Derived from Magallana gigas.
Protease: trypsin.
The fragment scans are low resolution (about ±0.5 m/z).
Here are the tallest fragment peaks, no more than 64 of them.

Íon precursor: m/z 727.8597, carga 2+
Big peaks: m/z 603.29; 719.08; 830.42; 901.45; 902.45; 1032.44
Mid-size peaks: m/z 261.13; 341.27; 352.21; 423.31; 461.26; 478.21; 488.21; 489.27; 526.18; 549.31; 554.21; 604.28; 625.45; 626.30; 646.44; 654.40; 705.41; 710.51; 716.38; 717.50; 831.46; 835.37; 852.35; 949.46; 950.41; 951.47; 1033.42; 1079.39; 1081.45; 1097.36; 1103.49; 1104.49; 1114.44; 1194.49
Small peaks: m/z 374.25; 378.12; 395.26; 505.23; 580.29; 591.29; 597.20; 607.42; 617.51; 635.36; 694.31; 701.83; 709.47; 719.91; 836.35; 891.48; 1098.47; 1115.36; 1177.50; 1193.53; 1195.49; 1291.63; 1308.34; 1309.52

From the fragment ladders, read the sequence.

Precursor: m/z 727.8597; charge: 2+; neutral mass: 1453.705 Da.

Take water plus a proton (19.018) as the start and read the y series from the C-terminus:
y2 261.13: +242.11 = a gap that could be E + L/I, or K/Q + N
y3 374.25: +113.12 = L/I
y4 489.27: +115.02 = D
y5 603.29: +114.02 = N
y6 716.38: +113.09 = L/I
y7 830.42: +114.04 = N
y8 901.45: +71.03 = A
y9 1032.44: +130.99 = M
y10 1103.49: +71.05 = A
From the end of the y ladder to the whole peptide (MH+): 351.22 = a gap that this step does not resolve

b-ion series, N-terminus onward, starting at 1.007 (a proton):
b ion 352.21: +351.20 = a gap that this step does not resolve
b ion 423.31: +71.10 = A
b ion 554.21: +130.90 = M
b ion 852.35: +298.14 = a gap that this step does not resolve
b ion 1081.45: +229.10 = a gap that could be D + N, or K/Q + T
b ion 1194.49: +113.04 = L/I
How far from the last b ion to MH+ minus water? 242.21 = a gap that could be E + L/I, or K/Q + N

Result: [351.20]AMANLNDL[242.11], incomplete where a mass is shown. Any L could be I.

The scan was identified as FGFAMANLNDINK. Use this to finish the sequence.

FGF accounts for the 351.20 gap (calc. 351.158).
NK accounts for the 242.11 gap (calc. 242.138).
Its calculated mass is 1453.702 Da, and the precursor gives 1453.705.

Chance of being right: 99%
Labelled peaks: 261.13 -> y2, 352.21 -> b3, 374.25 -> y3, 395.26 -> a4, 423.31 -> b4, 489.27 -> y4, 526.18 -> a5, 554.21 -> b5, 603.29 -> y5, 604.28 -> y5 isotope, 607.42 -> b6-H2O, 625.45 -> b6 or y11++, 654.40 -> y12++, 716.38 -> y6, 717.50 -> y6 isotope, 719.08 -> parent-H2O++, 830.42 -> y7, 831.46 -> y7 isotope, 835.37 -> b8-NH3, 836.35 -> b8-NH3 isotope, 852.35 -> b8, 901.45 -> y8, 902.45 -> y8 isotope, 949.46 -> b9-NH3, 1032.44 -> y9, 1033.42 -> y9 isotope, 1081.45 -> b10, 1103.49 -> y10, 1104.49 -> y10 isotope, 1177.50 -> b11-NH3, 1194.49 -> b11, 1195.49 -> b11 isotope, 1291.63 -> b12-NH3